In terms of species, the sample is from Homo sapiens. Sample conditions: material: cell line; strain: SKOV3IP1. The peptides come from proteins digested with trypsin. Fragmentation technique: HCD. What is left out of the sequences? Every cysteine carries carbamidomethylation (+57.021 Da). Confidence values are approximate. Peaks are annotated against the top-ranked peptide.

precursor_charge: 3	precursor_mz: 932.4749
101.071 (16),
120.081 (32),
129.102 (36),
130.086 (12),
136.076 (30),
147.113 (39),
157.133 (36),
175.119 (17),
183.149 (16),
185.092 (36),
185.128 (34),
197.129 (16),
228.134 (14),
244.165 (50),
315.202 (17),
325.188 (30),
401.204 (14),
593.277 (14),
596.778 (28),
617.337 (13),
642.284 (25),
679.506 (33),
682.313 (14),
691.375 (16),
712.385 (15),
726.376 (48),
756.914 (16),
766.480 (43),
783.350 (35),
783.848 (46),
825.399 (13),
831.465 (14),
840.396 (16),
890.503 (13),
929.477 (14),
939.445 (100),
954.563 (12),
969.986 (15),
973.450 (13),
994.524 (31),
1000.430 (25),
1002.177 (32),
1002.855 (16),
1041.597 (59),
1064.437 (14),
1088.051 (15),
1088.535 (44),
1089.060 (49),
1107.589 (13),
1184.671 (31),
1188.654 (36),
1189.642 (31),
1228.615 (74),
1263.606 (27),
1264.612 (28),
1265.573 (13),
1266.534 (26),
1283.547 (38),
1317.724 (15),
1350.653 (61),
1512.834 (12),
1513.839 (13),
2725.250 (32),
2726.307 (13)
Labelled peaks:
- imm Q, 101.07
- imm F, 120.08
- y1-18, 129.10
- y1-17, 130.09
- y1, 147.11
- y2, 244.17
- y3, 315.20
- internal-PVQ, 325.19
- b12^2, 642.28
- y15^2, 756.91
- y8, 766.48
- b8, 825.40
- b9, 939.45
- y10, 954.56
- y11, 1041.60
- y12, 1188.65
- b12-17, 1266.53
- b12, 1283.55
- y15, 1512.83
- y15+i, 1513.84
Proposed peptide: PMNRPSAANPCSPVQFSSTPLAGLAPK [90%]
Modified residues: only the fixed ones | Molecular formula: C121H195N35O37S2 | Precursor mass error: +4.8 ppm | Matched intensity: 36% | Backbone bonds with an ion: 10 of 26 | From protein: Bromodomain adjacent to zinc finger domain protein 2A (BAZ2A, Q9UIF9) | Measured neutral mass: 2794.403 Da